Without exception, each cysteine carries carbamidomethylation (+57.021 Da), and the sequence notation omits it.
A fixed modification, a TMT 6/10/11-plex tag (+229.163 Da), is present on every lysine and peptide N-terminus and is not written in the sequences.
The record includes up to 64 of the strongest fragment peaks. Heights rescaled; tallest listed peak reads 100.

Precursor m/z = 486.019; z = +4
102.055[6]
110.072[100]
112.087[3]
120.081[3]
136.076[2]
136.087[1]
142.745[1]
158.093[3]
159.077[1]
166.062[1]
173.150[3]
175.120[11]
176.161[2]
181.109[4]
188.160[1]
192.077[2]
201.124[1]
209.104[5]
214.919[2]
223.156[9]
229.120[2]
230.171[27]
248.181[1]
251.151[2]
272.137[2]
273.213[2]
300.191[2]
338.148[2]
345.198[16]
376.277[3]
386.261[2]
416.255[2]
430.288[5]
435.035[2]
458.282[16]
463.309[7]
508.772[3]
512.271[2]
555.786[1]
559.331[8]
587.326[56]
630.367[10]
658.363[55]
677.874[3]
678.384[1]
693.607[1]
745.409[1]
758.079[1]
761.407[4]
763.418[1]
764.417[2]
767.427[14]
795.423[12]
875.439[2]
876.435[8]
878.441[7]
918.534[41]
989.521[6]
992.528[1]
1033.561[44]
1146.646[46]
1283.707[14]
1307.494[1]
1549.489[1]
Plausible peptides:
* DLEAHIDSANKNR | very strong
Molecular formula: C76[13C]8H139N23[15N]2O27
Share of listed intensity explained: 88%
Bond coverage: 9 of 12
Protein: Myosin-9 (MYH9, P35579)
Residues: 1621-1633
Species: Homo sapiens
Precursor neutral mass: 1940.047 Da
Residues whose order the peaks leave open: A9-N12
Annotated peaks: immonium E (102.055), immonium H (110.072), immonium R-17 (112.087), y1-17 (158.093), int. SA (159.077), y1 (175.120), int. AH-28 (181.109), int. ID-28 (201.124), int. AH (209.104), int. HI-28 (223.156), int. ID (229.120), whole tag (230.171), int. HI (251.151), y2-17 (272.137), int. EAH (338.148), b1 (345.198), y5^2 (416.255), a2 (430.288), b2 (458.282), y7-17^2 (508.772), b7^2 (512.271), b8^2 (555.786), a3 (559.331), b3 (587.326), a4 (630.367), b4 (658.363), y10^2 (677.874), a5 (767.427), b5 (795.423), y6 (918.534), y7 (1033.561), y8 (1146.646), y9 (1283.707)

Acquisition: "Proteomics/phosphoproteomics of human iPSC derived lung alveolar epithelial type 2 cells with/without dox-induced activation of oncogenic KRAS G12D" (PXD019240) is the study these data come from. The sample originates from Homo sapiens. Conditions of this sample: strain: iPSC line with NKX2-1 GFP and SFTPC tdTomato reporters; material: iPSC-derived alveolar epithelial type 2 cells; genotype: doxycycline-inducible KRAS G12D in AAVS1; extract: whole proteome; tmt mix: doxycycline vs vehicle. Enzymatic digestion was performed using trypsin. What were the spectra measured on? Q Exactive HF-X. Fragment m/z values are singly charged equivalents where a charge could be assigned, and as recorded otherwise.